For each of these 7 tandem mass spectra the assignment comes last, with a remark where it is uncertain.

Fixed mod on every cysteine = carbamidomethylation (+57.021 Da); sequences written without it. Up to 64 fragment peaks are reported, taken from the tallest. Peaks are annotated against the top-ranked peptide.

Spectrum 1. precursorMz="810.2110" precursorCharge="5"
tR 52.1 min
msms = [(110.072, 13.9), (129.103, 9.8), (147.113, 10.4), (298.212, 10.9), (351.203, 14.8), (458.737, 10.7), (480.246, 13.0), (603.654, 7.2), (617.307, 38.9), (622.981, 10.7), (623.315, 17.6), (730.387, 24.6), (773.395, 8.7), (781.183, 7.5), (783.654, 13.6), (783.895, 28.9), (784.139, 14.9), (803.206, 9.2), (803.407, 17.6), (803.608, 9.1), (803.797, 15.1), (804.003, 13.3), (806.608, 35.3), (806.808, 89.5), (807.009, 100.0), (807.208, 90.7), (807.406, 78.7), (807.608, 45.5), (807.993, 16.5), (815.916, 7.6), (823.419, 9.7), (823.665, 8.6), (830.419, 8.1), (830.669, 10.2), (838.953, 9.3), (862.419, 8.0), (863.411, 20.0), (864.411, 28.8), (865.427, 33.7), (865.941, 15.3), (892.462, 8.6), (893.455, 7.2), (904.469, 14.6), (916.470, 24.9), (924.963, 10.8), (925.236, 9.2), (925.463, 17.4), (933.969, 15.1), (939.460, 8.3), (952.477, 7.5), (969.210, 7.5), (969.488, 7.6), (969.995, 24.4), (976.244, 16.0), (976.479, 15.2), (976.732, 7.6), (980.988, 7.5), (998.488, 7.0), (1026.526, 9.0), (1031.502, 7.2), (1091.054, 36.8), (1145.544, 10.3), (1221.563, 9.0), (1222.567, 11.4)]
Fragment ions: 147.113 [y1 +K]; 351.203 [y3 +GF]; 480.246 [y4 +E]; 617.307 [y5 +H]; 730.387 [y6 +L]; 916.470 [y7 +W]; 458.737 [y7 2+]; 1031.502 [y8 +D]; 1145.544 [y9 +N]; 865.427 [y14 2+]; 933.969 [y15 2+ +H]; 622.981 [y15 3+]; 998.488 [y16 2+ +E]; 838.953 [b13 2+]; 904.469 [b14 2+ +M]; 969.995 [b15 2+ +M]; 1026.526 [b16 2+ +L]; 1091.054 [b17 2+ +E]; 773.395 [b18 3+ +H]; 892.462 [b21 3+ +TQK]; 129.103 [y1-H2O]; 924.963 [y15-H2O 2+]; 806.608 [prec-H2O 5+]; 806.808 [prec-NH3 5+]; 110.072 [Imm-H]; 623.315 [y15 3+ isotope]; 807.009 [prec-NH3 5+ isotope]; 807.208 [prec-NH3 5+ 2nd isotope]; 807.406 [prec-NH3 5+ 3rd isotope]; 925.463 [y15-H2O 2+ isotope]
Peptide candidates:
#1 LQMEREHLLREQIMMLEHTQKVQNDWLHEGFK [0.98]
Bond coverage: 15 of 31
Protein: Guanylate-binding protein 6 (GBP6, Q6ZN66)
Location: 534-565
Observed mass: 4046.019 Da

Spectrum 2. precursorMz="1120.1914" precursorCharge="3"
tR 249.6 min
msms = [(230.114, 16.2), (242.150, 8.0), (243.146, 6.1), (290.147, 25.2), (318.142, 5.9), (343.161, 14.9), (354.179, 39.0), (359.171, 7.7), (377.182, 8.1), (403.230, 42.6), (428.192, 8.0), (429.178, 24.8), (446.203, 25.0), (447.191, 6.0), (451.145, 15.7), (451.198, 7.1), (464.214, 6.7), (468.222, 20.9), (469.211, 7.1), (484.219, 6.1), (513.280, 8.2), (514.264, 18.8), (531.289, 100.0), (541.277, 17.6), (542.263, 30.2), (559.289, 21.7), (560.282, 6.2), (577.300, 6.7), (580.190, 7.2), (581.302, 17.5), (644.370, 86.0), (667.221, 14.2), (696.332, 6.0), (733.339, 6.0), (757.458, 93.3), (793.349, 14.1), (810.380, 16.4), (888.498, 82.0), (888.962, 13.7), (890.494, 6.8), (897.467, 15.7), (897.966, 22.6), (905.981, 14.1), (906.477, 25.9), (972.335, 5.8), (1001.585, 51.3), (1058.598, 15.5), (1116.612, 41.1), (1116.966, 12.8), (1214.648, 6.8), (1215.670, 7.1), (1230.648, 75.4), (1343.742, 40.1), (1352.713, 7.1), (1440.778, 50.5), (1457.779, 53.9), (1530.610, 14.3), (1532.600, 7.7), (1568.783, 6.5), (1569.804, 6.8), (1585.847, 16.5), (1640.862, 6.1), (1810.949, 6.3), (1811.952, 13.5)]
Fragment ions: 290.147 [y2 +DR]; 403.230 [y3 +L]; 531.289 [y4 +Q]; 644.370 [y5 +L]; 757.458 [y6 +L]; 888.498 [y7 +M]; 1001.585 [y8 +L]; 1116.612 [y9 +D]; 1230.648 [y10 +N]; 1343.742 [y11 +L]; 1457.779 [y12 +N]; 1585.847 [y13 +Q]; 1810.949 [y15 +PQ]; 905.981 [y15 2+]; 230.114 [b2 +QT]; 377.182 [b3 +F]; 464.214 [b4 +S]; 577.300 [b5 +I]; 513.280 [y4-H2O]; 514.264 [y4-NH3]; 897.467 [y15-NH3 2+]; 359.171 [b3-H2O]; 446.203 [b4-H2O]; 447.191 [b4-NH3]; 559.289 [b5-H2O]; 1530.610 [b14-H2O]; 242.150 [int(LQ)]; 343.161 [int(LND)]; 354.179 [int(PQQ)]; 451.145 [int(N(deam)GYD)]; 468.222 [int(PQQN)]; 581.302 [int(PQQNL)]; 897.966 [y15-NH3 2+ isotope]; 906.477 [y15 2+ isotope]; 1811.952 [y15 isotope]
Peptide candidates:
#1 QTFSISSMSEN(deam)GYDPQQNLNDLMLLQLDR [0.95]
Bond coverage: 17 of 28
Protein: Azurocidin (AZU1, P20160)
Location: 95-123
Observed mass: 3357.552 Da

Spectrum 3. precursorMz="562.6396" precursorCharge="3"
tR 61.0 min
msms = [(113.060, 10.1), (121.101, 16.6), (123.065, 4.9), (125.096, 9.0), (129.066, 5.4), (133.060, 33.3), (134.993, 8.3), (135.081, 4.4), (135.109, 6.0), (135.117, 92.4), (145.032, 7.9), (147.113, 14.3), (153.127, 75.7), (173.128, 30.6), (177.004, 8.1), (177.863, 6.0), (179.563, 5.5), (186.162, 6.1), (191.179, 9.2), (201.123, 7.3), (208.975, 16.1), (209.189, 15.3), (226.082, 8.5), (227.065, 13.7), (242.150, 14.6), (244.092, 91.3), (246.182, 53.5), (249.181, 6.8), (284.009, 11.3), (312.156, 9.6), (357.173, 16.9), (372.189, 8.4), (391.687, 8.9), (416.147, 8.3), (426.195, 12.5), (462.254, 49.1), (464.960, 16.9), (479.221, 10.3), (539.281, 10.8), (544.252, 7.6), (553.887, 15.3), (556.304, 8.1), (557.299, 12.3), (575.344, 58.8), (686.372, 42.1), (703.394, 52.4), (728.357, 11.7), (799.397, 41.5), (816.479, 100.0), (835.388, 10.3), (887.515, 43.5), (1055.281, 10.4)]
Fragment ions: 147.113 [y1 +K]; 246.182 [y2 +V]; 462.254 [y4 +TD]; 575.344 [y5 +I]; 703.394 [y6 +Q]; 816.479 [y7 +L]; 887.515 [y8 +A]; 244.092 [b2 +DQ]; 357.173 [b3 +L]; 557.299 [b5 +SL]; 728.357 [b7 +GN]; 799.397 [b8 +A]; 686.372 [y6-NH3]; 556.304 [y11-H2O 2+]; 226.082 [b2-H2O]; 227.065 [b2-NH3]; 426.195 [b4-H2O]; 539.281 [b5-H2O]; 173.128 [int(LS-CO)]; 201.123 [int(LS)]; 242.150 [int(QL)]; 372.189 [int(SLGN)]
Peptide candidates:
#1 DQLSLGNAALQITDVK [0.99]
Bond coverage: 11 of 15
Protein: Programmed cell death 1 ligand 1 (CD274, Q9NZQ7)
Location: 90-105
Observed mass: 1684.897 Da

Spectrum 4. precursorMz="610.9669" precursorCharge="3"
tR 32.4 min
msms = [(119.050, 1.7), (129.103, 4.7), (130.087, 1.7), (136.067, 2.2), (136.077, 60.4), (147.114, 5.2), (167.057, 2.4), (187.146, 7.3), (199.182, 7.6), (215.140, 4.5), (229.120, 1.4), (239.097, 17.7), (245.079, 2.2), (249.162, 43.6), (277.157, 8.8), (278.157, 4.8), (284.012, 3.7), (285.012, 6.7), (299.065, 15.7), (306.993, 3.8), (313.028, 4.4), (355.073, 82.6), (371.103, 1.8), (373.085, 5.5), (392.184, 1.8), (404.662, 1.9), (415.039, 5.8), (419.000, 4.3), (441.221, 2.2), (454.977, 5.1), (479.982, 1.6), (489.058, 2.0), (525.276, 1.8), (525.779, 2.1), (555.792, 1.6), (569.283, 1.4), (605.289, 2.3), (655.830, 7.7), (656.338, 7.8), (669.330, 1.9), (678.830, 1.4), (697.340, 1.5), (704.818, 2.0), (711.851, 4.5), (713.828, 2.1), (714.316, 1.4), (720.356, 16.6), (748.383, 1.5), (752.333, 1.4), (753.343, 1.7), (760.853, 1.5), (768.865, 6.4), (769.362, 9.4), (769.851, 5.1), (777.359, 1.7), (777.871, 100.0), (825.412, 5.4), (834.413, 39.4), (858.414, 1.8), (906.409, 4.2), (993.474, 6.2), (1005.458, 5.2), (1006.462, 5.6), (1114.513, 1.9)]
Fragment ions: 147.114 [y1 +K]; 278.157 [y2 +M]; 441.221 [y3 +Y]; 569.283 [y4 +Q]; 697.340 [y5 +Q]; 555.792 [y8 2+ +REK]; 655.830 [y10 2+ +AE]; 720.356 [y11 2+ +E]; 777.871 [y12 2+ +D]; 834.413 [y13 2+ +L]; 277.157 [b2 +YL]; 392.184 [b3 +D]; 1006.462 [b8]; 129.103 [y1-H2O]; 130.087 [y1-NH3]; 711.851 [y11-NH3 2+]; 769.362 [y12-NH3 2+]; 825.412 [y13-H2O 2+]; 768.865 [b12-NH3 2+]; 249.162 [a2]; 605.289 [prec-NH3 3+]; 229.120 [int(LD)]; 245.079 [int(DE)]; 136.077 [Imm-Y]; 656.338 [y10 2+ isotope]
Peptide candidates:
#1 YLDEAEREKQQYMK [0.99]
Bond coverage: 11 of 13
Protein: SWI/SNF-related matrix-associated actin-dependent regulator of chromatin subfamily E member 1-related (HMG20B, Q9P0W2)
Location: 119-132
Observed mass: 1829.879 Da

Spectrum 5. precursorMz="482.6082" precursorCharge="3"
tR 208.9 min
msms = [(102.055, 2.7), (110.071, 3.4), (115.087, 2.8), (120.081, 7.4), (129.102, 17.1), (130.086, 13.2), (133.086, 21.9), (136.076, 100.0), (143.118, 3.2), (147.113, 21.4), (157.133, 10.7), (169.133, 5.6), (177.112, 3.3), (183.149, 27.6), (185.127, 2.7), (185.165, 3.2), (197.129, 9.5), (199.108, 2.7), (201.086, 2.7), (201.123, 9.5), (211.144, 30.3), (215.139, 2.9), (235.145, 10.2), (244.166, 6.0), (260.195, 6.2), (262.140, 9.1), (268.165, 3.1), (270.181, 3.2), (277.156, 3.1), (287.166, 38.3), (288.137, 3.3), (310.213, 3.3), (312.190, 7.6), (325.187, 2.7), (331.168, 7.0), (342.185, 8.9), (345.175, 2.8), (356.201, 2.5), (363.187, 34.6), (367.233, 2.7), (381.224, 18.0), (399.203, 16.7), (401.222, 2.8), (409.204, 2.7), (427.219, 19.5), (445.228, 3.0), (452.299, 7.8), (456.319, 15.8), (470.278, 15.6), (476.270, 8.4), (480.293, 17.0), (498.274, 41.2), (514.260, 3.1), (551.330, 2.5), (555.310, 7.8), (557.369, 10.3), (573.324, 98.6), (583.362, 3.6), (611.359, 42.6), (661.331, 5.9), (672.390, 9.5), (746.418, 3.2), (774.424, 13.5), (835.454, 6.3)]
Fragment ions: 147.113 [y1 +K]; 262.140 [y2 +D]; 363.187 [y3 +T]; 476.270 [y4 +L]; 573.324 [y5 +P]; 287.166 [y5 2+]; 672.390 [y6 +V]; 835.454 [y7 +Y]; 211.144 [b2 +PL]; 342.185 [b3 +M]; 399.203 [b4 +G]; 498.274 [b5 +V]; 611.359 [b6 +I]; 774.424 [b7 +Y]; 129.102 [y1-H2O]; 130.086 [y1-NH3]; 345.175 [y3-H2O]; 555.310 [y5-H2O]; 183.149 [a2]; 470.278 [a5]; 583.362 [a6]; 169.133 [int(VP-CO)]; 197.129 [int(VP)]; 215.139 [int(LT)]; 270.181 [int(GVI)]; 277.156 [int(IY)]; 288.137 [int(MGV)]; 310.213 [int(VPL)]; 312.190 [int(PLT)]; 401.222 [int(LMGV)]; 427.219 [int(PLTD)]; 136.076 [Imm-Y]
Peptide candidates:
#1 PLMGVIYVPLTDK [0.99]
Bond coverage: 11 of 12
Protein: Protein-L-isoaspartate(D-aspartate) O-methyltransferase (PCMT1, P22061)
Location: 207-219
Observed mass: 1444.803 Da

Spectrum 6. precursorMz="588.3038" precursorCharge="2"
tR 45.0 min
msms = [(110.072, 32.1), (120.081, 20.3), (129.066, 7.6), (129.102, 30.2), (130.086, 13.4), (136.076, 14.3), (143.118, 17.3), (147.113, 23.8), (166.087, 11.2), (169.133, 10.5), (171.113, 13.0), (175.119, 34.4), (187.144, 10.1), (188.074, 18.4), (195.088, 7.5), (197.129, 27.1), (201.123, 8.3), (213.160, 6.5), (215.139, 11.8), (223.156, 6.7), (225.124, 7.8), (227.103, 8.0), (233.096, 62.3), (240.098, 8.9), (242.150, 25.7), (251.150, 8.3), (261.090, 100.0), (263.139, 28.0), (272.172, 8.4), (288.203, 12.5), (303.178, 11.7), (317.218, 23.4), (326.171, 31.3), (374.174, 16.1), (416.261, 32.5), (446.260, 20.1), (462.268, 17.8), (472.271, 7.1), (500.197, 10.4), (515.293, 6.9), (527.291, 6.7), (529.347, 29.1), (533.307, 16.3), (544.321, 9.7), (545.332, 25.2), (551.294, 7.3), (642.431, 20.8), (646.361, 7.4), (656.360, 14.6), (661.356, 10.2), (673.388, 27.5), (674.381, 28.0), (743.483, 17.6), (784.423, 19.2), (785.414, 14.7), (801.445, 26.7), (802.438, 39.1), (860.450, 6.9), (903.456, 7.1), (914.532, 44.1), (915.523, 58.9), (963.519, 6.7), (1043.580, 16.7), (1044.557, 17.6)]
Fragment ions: 147.113 [y1 +K]; 317.218 [y3 +GL]; 446.260 [y4 +E]; 545.332 [y5 +V]; 673.388 [y6 +Q]; 802.438 [y7 +Q(deam)]; 915.523 [y8 +L]; 1044.557 [y9 +E]; 261.090 [b2 +ME]; 374.174 [b3 +L]; 129.102 [y1-H2O]; 130.086 [y1-NH3]; 656.360 [y6-NH3]; 784.423 [y7-H2O]; 233.096 [a2]
Peptide candidates:
#1 MELQ(deam)QVEGLK [0.80]
#2 MELQQ(deam)VEGLK [0.20]
The peaks do not settle the modification site.
Protein: RUN and FYVE domain-containing protein 1 (RUFY1, Q96T51)
Location: 577-586
Observed mass: 1174.593 Da

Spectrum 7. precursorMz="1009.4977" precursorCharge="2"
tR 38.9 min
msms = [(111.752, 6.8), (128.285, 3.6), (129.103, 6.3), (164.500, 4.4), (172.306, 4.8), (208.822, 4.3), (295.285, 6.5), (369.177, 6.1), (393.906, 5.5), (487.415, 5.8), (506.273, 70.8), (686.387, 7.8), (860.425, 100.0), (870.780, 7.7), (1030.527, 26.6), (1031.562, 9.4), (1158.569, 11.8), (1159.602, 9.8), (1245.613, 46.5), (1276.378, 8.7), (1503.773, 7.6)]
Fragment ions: 506.273 [y4]; 860.425 [y7 +PQE]; 1030.527 [y9 +GL]; 1245.613 [y11 +SQ]; 1158.569 [b11]; 369.177 [b4-H2O]
Peptide candidates:
#1 EGISEEKSQGLPQEPSFR [0.60]
#2 something else [0.40]
Observed mass: 2016.981 Da

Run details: Sample organism: Homo sapiens. The digesting enzyme was trypsin. Fragmentation used: HCD.